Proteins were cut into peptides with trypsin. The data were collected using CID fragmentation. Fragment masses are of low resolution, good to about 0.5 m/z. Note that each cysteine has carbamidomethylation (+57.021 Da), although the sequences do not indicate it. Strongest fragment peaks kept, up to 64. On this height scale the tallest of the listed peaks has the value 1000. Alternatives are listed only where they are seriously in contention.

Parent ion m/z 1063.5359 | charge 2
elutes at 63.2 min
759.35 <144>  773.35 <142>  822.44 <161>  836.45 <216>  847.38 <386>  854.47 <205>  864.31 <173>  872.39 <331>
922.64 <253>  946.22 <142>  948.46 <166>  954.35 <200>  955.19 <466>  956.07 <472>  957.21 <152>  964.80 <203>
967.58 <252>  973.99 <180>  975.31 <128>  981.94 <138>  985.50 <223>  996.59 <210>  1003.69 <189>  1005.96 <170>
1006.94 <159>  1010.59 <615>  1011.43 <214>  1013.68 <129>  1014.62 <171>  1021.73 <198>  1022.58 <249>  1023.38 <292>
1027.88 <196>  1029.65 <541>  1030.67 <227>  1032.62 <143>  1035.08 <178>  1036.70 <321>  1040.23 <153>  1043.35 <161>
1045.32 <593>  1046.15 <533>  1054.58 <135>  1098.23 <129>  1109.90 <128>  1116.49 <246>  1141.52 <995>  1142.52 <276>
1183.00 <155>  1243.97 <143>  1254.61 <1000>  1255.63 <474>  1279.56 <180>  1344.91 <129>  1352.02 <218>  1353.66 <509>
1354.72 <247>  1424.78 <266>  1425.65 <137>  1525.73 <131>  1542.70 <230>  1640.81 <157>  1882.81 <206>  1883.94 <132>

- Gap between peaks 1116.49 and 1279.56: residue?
  Observed 163.07, residue mass 163.06, matched to tyrosine (Y).

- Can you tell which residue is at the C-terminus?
  Lysine (K)

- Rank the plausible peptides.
  1. LPSSTDTAVIMYTSGSTGLPK (99%)

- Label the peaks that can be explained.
  y9 = 847.38; y10 = 1010.59; y11 = 1141.52; y12 = 1254.61; y13 = 1353.66; y14 = 1424.78; y15 = 1525.73; y16 = 1640.81; b8 = 773.35; b9 = 872.39; b10 = 985.50; b11 = 1116.49; b12 = 1279.56; b19 = 1882.81; b9-18 = 854.47; precursor-18(2+) = 1054.58; y10 13C = 1011.43; y11 13C = 1142.52; y12 13C = 1255.63; y13 13C = 1354.72; y14 13C = 1425.65; b19 13C = 1883.94